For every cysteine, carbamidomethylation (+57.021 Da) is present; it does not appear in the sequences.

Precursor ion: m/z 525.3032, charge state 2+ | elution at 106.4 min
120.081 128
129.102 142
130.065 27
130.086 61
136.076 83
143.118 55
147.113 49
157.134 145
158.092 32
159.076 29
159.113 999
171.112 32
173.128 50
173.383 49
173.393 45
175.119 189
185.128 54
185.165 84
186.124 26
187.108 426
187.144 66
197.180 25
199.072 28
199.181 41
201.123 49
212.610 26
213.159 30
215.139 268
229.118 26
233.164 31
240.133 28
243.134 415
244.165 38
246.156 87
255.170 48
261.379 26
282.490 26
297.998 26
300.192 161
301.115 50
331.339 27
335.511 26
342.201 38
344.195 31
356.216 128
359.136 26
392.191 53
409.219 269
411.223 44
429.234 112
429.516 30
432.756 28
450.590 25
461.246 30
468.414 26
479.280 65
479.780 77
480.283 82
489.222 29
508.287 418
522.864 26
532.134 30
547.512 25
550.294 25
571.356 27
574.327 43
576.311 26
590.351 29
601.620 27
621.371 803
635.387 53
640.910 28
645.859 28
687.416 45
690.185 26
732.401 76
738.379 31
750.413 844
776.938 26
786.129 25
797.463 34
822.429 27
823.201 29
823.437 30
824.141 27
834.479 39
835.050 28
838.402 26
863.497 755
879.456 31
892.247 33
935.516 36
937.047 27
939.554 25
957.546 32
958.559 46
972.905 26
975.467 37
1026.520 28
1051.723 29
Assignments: 159.113 [a2], 750.413 [y6], 621.371 [y5], 863.497 [y7], 187.108 [b2], 508.287 [y4], 243.134 [int(IE)], 409.219 [y3], 215.139 [int(IE-CO)], 175.119 [y1], 300.192 [b3], 356.216 [int(IEL)], 429.234 [b4], 246.156 [y2], 185.165 [int(VI-CO)], 136.076 [immonium Y], 732.401 [y6-H2O], 392.191 [y3-NH3], 411.223 [b4-H2O], 342.201 [int(VIE)], 158.092 [y1-NH3], 213.159 [int(VI)]
Leading candidate: SVIELVYAR
How sure: secure
Other candidates: none close
Calculated mass: 1048.5917 Da; Share of listed intensity explained: 67%; Cleavages seen: 7 of 8; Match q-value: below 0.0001; Observed mass: 1048.592 Da; Order not shown by the fragments: S1-V2

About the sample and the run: Label-free metaproteomics of stool microbes from healthy volunteers and ulcerative colitis patients, run in parallel with 16S rRNA sequencing, to find proteins differing between the groups. A subset of samples was also enriched with a biotinylated fluorophosphonate probe to profile active serine hydrolases. Experimental condition: organism: human gut microbiota; material: fecal microbes (stool). The digest was prepared with trypsin. Acquired on Orbitrap Fusion with HCD.